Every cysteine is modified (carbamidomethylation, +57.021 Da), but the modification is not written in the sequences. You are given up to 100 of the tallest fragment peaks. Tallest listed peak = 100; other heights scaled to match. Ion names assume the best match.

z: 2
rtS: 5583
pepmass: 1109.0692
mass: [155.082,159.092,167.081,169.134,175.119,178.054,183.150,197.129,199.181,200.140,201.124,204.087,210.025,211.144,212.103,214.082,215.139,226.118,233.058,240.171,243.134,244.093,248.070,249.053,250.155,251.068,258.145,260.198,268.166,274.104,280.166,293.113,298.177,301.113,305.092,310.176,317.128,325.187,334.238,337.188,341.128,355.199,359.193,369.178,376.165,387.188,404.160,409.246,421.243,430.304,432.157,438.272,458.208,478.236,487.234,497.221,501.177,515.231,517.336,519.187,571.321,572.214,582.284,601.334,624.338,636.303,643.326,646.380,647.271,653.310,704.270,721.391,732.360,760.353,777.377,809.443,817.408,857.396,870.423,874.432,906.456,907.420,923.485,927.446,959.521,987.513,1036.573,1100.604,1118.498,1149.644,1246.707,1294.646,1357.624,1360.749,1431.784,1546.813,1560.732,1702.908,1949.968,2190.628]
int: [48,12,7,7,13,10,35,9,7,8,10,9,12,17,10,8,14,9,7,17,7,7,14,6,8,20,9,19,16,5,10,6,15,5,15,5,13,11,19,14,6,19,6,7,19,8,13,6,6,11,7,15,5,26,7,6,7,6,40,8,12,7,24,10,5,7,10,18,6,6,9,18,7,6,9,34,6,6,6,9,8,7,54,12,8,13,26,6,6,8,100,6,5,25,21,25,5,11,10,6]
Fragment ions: 155.08 [b2], 183.15 [int. PI-CO], 201.12 [int. IS], 211.14 [int. PI], 212.10 [int. NP], 240.17 [a3], 248.07 [int. SC], 250.16 [b3-H2O], 258.15 [int. SGI], 260.20 [y2], 268.17 [b3], 274.10 [int. ESG], 280.17 [int. PIS-H2O], 293.11 [int. YE], 298.18 [int. PIS], 301.11 [int. DAN], 305.09 [int. SCG], 317.13 [int. CGV], 325.19 [int. NPL], 337.19 [b4-H2O], 355.20 [b4], 387.19 [int. ESGI], 404.16 [int. SCGV], 430.30 [y4], 432.16 [int. CGVD], 438.27 [int. NPLL], 458.21 [int. PISC], 487.23 [a5], 497.22 [b5-H2O], 515.23 [b5], 517.34 [y5], 601.33 [int. PLLNY], 646.38 [y6], 653.31 [b7-H2O], 809.44 [y7], 906.46 [y8-NH3], 923.49 [y8], 1036.57 [y9], 1149.64 [y10], 1246.71 [y11], 1294.65 [b13], 1360.75 [y12], 1431.78 [y13], 1546.81 [y14], 1702.91 [y16], 1949.97 [y18]
Call: GPISCGVDANPLLNYESGIIK [0.99]
Precursor error: +4.1 ppm
Cleavages seen: 16 of 20
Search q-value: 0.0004
Observed mass: 2216.124 Da
Order taken from the database: G1-P2, G6-V7, G18-I19, I20-K21

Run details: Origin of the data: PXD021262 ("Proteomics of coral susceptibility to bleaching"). Conditions of this sample: organism: Montipora capitata; material: coral tissue and skeletal matrix. Enzymatic digestion was performed using trypsin. Instrument = Q Exactive; fragmentation = HCD.